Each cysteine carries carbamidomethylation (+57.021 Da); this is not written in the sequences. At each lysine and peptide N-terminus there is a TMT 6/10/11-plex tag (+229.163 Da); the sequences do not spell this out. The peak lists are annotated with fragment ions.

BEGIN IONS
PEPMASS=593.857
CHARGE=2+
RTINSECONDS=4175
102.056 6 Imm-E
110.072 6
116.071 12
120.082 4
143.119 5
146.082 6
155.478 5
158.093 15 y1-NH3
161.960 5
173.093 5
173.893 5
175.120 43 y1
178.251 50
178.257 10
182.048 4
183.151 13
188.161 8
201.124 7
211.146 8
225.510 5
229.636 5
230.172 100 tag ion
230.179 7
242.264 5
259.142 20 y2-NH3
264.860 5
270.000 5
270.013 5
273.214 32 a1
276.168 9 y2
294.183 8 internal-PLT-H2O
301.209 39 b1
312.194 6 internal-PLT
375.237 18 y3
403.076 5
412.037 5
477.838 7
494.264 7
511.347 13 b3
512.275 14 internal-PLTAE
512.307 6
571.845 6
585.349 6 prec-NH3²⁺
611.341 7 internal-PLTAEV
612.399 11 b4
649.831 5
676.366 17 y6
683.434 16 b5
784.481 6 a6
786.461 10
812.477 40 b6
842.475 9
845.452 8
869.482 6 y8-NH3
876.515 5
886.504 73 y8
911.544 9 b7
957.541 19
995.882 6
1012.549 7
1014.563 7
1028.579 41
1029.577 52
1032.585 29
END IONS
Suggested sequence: APLTAEVTR 99%
Backbone bonds with an ion: 7 of 8; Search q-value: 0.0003; Protein match: N-acetylmuramoyl-L-alanine amidase (Dhaf_4484, B8FWI7); Protein positions: 29-37; Species: Desulfitobacterium hafniense; Peptide ends: one end was not made by the enzyme

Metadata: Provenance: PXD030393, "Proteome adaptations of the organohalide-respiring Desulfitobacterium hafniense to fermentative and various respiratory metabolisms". organism=Desulfitobacterium hafniense DCB-2. Desulfitobacterium hafniense strain DCB-2 was grown in six conditions (pyruvate fermentation and five respiratory combinations of electron donors: pyruvate, lactate, H2; and acceptors: fumarate, the organohalide 3-chloro-4-hydroxyphenylacetate) to identify proteins linked to each energy metabolism. Triplicate cultures (18 samples) were split over two TMT10plex sets with a pooled bridge channel, each set fractionated into 12 OFF-Gel fractions. Protein digestion was performed with trypsin. These are HCD spectra acquired on Orbitrap Fusion Lumos.